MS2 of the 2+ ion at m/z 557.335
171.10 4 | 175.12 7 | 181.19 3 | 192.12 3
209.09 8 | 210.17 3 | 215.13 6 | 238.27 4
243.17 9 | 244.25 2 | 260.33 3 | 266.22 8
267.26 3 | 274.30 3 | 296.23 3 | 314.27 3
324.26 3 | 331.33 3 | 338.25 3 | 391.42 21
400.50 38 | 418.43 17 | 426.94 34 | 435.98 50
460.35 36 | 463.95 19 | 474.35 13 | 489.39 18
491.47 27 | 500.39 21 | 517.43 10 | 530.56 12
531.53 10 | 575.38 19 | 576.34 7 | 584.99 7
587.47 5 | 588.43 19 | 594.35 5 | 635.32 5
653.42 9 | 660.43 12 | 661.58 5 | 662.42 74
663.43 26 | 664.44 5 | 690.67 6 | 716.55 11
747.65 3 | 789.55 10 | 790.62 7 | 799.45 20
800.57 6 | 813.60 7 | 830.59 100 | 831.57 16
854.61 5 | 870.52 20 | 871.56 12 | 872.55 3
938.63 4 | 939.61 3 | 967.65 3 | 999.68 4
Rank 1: LEALREAAIK [fairly confident, 95%]
Theoretical neutral mass: 1112.6554 Da
Backbone bonds with an ion: 6 of 9
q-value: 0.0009
Organism: Homo sapiens
Precursor neutral mass: 1112.655 Da
Residues whose order the peaks leave open: L1-E2, L4-R5, E6-A7
Fragment assignments:
400.50	y_7^2
243.17	b_2
266.22	y_5^2
215.13	a_2
967.65	b_9
296.23	b_3-H2O
260.33	y_2
331.33	y_3

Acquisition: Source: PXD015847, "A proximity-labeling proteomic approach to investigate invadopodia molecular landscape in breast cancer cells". The sample under study is from Homo sapiens. The sample: strain: MDA-MB-231; material: cells; extract: avidin pulldown of biotinylated proteins. Protein digestion was performed with trypsin. Instrument: LTQ Orbitrap Velos. Fragment m/z values are accurate only to about 0.5.